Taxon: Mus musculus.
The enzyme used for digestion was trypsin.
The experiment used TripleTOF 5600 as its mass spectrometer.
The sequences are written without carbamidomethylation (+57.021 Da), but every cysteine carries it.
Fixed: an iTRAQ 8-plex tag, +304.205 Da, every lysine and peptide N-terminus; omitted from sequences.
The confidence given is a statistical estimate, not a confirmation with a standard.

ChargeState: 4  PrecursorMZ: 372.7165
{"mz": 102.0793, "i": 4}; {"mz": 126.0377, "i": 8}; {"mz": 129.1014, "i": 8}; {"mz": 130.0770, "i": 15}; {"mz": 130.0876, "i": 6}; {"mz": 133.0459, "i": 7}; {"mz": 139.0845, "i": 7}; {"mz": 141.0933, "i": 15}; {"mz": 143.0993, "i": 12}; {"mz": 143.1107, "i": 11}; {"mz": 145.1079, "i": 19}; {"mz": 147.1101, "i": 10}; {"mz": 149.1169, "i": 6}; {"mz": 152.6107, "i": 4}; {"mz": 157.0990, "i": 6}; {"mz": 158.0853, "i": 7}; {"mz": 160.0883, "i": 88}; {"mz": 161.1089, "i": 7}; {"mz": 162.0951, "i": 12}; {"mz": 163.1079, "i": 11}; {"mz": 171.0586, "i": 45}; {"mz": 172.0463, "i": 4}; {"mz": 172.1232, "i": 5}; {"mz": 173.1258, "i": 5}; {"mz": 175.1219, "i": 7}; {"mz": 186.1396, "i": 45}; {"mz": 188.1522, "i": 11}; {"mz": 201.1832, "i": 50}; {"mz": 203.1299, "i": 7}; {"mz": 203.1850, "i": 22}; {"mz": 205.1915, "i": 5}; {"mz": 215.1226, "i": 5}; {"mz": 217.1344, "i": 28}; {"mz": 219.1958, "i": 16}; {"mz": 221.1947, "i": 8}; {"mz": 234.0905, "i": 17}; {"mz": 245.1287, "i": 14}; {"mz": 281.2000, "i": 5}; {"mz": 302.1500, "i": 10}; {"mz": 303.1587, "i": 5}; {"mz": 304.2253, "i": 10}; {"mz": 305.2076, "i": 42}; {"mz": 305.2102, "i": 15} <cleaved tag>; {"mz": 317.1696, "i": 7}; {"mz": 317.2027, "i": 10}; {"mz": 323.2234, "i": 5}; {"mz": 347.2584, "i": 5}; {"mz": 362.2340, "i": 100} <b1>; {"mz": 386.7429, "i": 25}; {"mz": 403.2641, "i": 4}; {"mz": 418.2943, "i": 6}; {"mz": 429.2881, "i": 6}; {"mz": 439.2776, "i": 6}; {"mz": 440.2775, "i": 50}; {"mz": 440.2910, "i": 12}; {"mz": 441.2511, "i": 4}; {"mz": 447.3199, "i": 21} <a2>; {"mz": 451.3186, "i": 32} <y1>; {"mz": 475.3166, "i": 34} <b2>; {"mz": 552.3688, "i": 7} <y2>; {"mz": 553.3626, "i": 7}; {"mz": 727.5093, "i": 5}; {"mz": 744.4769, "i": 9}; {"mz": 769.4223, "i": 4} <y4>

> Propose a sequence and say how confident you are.
1. GLPFGCTK, 99%